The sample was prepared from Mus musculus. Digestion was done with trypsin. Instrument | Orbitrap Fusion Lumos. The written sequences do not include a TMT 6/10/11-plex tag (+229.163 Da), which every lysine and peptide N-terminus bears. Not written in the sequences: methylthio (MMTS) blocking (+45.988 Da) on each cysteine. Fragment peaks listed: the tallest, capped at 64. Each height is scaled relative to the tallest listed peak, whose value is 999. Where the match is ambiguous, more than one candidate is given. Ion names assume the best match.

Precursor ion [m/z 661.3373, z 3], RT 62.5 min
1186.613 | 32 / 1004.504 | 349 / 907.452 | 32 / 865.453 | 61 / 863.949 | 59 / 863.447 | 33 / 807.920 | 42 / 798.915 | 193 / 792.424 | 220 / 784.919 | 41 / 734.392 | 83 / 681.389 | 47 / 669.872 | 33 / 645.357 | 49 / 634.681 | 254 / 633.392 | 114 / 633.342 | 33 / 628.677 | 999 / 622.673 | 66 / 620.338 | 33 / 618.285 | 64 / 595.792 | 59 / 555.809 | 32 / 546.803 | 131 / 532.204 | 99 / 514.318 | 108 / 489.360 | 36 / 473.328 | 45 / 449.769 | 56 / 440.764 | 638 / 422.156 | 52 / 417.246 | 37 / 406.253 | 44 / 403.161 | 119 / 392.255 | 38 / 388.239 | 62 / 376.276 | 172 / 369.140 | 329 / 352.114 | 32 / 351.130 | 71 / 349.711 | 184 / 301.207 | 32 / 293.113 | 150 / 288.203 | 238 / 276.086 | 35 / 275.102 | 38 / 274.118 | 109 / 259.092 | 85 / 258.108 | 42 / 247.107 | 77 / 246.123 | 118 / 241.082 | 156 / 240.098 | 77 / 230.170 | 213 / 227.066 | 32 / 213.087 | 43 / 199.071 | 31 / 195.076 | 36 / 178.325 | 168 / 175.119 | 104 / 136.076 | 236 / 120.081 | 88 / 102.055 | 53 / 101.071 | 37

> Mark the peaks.
y1 (175.119) | y2 (288.203) | y3 (417.246) | y5 (645.357) | y6 (792.424) | y7 (907.452) | y8 (1004.504) | b1 (301.207) | b2 (388.239) | b5^2 (349.711) | b6^2 (406.253) | b9^2 (595.792) | y10-H3PO4 (1186.613) | b5-NH3 (681.389) | b7-H3PO4^2 (440.764) | b9-H3PO4^2 (546.803) | b10-H3PO4^2 (620.338) | b11-H3PO4^2 (669.872) | b12-H3PO4^2 (734.392) | b13-H3PO4^2 (798.915) | precursor-H3PO4^3 (628.677) | internal-PD (213.087) | internal-EE-H2O (241.082) | internal-EE (259.092) | immonium E (102.055) | immonium F (120.081) | tag ion (230.170)

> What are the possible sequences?
ASPGRLS[+79.9663]PDFVEELR
Assignment confidence: 99%
Alternative assignments: none close

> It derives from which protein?
Isoform 1 of Protein scribble homolog (Scrib, Q80U72-1), residues 1542 to 1556 (shared; other genes: 1).

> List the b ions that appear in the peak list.
b1, b2, b5, b6 and b9.

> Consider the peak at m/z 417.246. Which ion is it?
m/z 417.246 is due to y3, that is, the last 3 residues (ELR), charge 1+.

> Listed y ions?
y1, y2, y3, y5, y6, y7 and y8.